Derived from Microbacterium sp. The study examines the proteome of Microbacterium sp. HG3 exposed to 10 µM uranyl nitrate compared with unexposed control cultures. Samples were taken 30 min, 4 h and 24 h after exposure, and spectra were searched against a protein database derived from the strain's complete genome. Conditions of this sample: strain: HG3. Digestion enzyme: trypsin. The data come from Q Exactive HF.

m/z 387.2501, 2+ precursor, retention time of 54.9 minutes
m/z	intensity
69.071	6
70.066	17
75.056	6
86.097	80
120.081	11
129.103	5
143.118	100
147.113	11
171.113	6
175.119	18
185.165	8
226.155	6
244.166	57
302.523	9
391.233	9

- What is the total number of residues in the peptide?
  The peptide has 7 residues.

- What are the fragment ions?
  immonium P (70.066), immonium L/I (86.097), immonium F (120.081), y1-H2O (129.103), a2 (143.118), y1 (147.113), b2 (171.113), y2-H2O (226.155), y2 (244.166), y3 (391.233)

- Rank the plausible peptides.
  GIIVFPK, 98%